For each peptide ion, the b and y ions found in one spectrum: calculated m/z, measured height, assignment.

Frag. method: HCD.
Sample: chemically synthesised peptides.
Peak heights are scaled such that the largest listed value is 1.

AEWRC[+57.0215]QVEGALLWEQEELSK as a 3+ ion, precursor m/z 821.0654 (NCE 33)
#1 1413.694   0.198 b12
#2 1300.610   0.354 b11
#3 1274.663   0.079 y10
#4 1187.526   0.721 b10
#5 1161.579   0.438 y9
#6 1116.489   0.150 b9
#7 1059.468   0.107 b8
#8 1048.495   1.000 y8
#9 930.425   0.219 b7
#10 862.415   0.645 y7
#11 831.357   0.223 b6
#12 800.390   0.093 b13++
#13 733.373   0.327 y6
#14 703.298   0.030 b5
#15 650.809   0.079 b11++
#16 605.314   0.176 y5
#17 594.267   0.307 b10++
#18 558.748   0.375 b9++
#19 530.237   0.088 b8++
#20 476.271   0.151 y4
#21 465.716   0.048 b7++
#22 416.182   0.101 b6++
#23 347.229   0.207 y3
#24 234.145   0.277 y2
#25 201.087   0.079 b2
#26 147.113   0.153 y1

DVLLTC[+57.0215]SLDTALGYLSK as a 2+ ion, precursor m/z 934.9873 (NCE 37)
#1 1541.788   0.049 y14
#2 1428.704   0.064 y13
#3 1327.656   0.052 y12
#4 1167.626   0.052 y11
#5 1080.594   0.079 y10
#6 967.509   0.145 y9
#7 852.483   0.156 y8
#8 751.435   0.055 y7
#9 680.398   0.213 y6
#10 567.314   0.312 y5
#11 510.292   0.160 y4
#12 441.271   0.046 b4
#13 347.229   0.143 y3
#14 328.187   0.536 b3
#15 234.145   0.240 y2
#16 215.103   1.000 b2
#17 147.113   0.208 y1

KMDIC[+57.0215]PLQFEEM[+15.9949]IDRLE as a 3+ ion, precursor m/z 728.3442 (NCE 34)
#1 1262.591   0.060 b10
#2 1197.546   0.204 y9
#3 1133.548   0.249 b9
#4 1050.477   0.191 y8
#5 986.480   0.514 b8
#6 962.445   0.104 y15++
#7 961.944   0.162 b15++
#8 921.435   0.395 y7
#9 858.421   0.393 b7
#10 792.392   0.255 y6
#11 768.374   0.066 y12++
#12 648.284   0.937 b5
#13 645.357   0.874 y5
#14 567.278   0.128 b9++
#15 532.273   1.000 y4
#16 488.254   0.296 b4
#17 429.714   0.056 b7++
#18 417.246   0.604 y3
#19 375.170   0.089 b3
#20 373.172   0.145 b6++
#21 324.646   0.207 b5++
#22 323.182   0.046 y5++
#23 261.145   0.254 y2
#24 260.143   0.077 b2
#25 148.060   0.714 y1

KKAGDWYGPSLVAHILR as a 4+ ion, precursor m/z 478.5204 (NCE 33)
#1 1062.642   0.021 y10
#2 1005.620   0.015 y9
#3 908.568   0.250 y8
#4 906.447   0.032 b8
#5 849.425   0.052 b7
#6 821.536   0.174 y7
#7 708.452   0.636 y6
#8 687.364   0.095 b13++
#9 686.362   0.249 b6
#10 613.356   0.112 y11++
#11 609.383   1.000 y5
#12 602.311   0.030 b11++
#13 594.993   0.018 y16+++
#14 545.769   0.024 b10++
#15 538.346   0.498 y4
#16 531.825   0.991 y10++
#17 503.314   0.756 y9++
#18 500.283   0.161 b5
#19 454.787   0.481 y8++
#20 453.727   0.036 b8++
#21 425.216   0.056 b7++
#22 411.271   0.214 y7++
#23 409.240   0.047 y11+++
#24 401.287   0.302 y3
#25 385.256   0.037 b4
#26 354.885   0.053 y10+++
#27 354.729   0.219 y6++
#28 343.685   0.093 b6++
#29 335.878   0.647 y9+++
#30 335.171   0.140 b9+++
#31 305.195   0.193 y5++
#32 288.203   0.249 y2
#33 269.677   0.196 y4++
#34 257.197   0.070 b2
#35 250.645   0.038 b5++
#36 175.119   0.330 y1
#37 129.102   0.314 b2++

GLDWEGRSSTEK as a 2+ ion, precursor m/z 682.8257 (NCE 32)
#1 1218.539   0.433 b11
#2 1194.539   0.486 y10
#3 1089.496   0.194 b10
#4 1079.512   0.361 y9
#5 988.448   0.108 b9
#6 901.416   0.075 b8
#7 893.432   0.643 y8
#8 814.384   0.094 b7
#9 764.390   0.666 y7
#10 707.368   0.035 y6
#11 654.315   0.135 y11++
#12 609.773   0.023 b11++
#13 601.262   0.099 b5
#14 597.773   0.688 y10++
#15 551.267   0.092 y5
#16 545.252   0.012 b10++
#17 540.259   1.000 y9++
#18 494.728   0.009 b9++
#19 472.219   0.078 b4
#20 464.235   0.051 y4
#21 447.220   0.031 y8++
#22 382.698   0.030 y7++
#23 377.203   0.086 y3
#24 286.140   0.337 b3
#25 276.155   0.190 y2
#26 171.113   0.474 b2
#27 147.113   0.558 y1

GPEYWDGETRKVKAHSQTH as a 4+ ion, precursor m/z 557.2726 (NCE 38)
#1 907.474   0.015 y8
#2 890.448   0.204 y15++
#3 809.405   0.024 b14++
#4 808.406   0.085 y7
#5 797.408   0.388 y14++
#6 739.895   0.299 y13++
#7 711.384   0.059 y12++
#8 680.311   0.137 y6
#9 648.322   0.057 y16+++
#10 646.863   0.105 y11++
#11 609.274   0.152 y5
#12 593.968   0.106 y15+++
#13 531.941   0.088 y14+++
#14 493.599   0.125 y13+++
#15 472.215   0.260 y4
#16 447.187   0.017 b4
#17 431.578   0.064 y11+++
#18 404.707   0.040 y7++
#19 385.183   0.054 y3
#20 340.659   0.062 y6++
#21 305.141   0.113 y5++
#22 284.124   0.399 b3
#23 257.124   0.260 y2
#24 156.077   1.000 y1
#25 155.081   0.676 b2

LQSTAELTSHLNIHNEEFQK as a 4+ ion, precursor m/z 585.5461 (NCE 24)
#1 1049.514   0.003 y18++
#2 1044.511   0.003 y8
#3 1005.998   0.005 y17++
#4 955.474   0.076 y16++
#5 931.427   0.014 y7
#6 919.955   0.048 y15++
#7 855.434   0.074 y14++
#8 798.892   0.091 y13++
#9 794.368   0.025 y6
#10 748.368   0.045 y12++
#11 742.698   0.060 y19+++
#12 731.691   0.028 b19+++
#13 704.852   0.023 y11++
#14 700.012   1.000 y18+++
#15 689.004   0.010 b18+++
#16 680.325   0.007 y5
#17 671.001   0.099 y17+++
#18 637.318   0.083 y16+++
#19 636.323   0.026 y10++
#20 630.309   0.009 b6
#21 613.639   0.021 y15+++
#22 579.781   0.006 y9++
#23 570.625   0.031 y14+++
#24 551.282   0.008 y4
#25 532.930   0.012 y13+++
#26 522.759   0.005 y8++
#27 499.248   0.004 y12+++
#28 470.237   0.005 y11+++
#29 466.217   0.012 y7++
#30 430.230   0.003 b4
#31 422.240   0.010 y3
#32 397.688   0.004 y6++
#33 329.182   0.018 b3
#34 275.171   0.006 y2
#35 242.150   0.249 b2
#36 147.113   0.018 y1

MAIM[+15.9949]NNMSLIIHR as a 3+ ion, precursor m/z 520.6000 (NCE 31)
#1 1097.588   0.222 y9
#2 869.503   0.248 y7
#3 738.462   1.000 y6
#4 691.290   0.334 b6
#5 679.358   0.167 y11++
#6 651.430   0.442 y5
#7 622.816   0.552 y10++
#8 549.298   0.203 y9++
#9 538.346   0.964 y4
#10 463.204   0.124 b4
#11 425.262   0.939 y3
#12 316.169   0.198 b3
#13 312.178   0.458 y2
#14 203.085   0.412 b2
#15 175.119   0.809 y1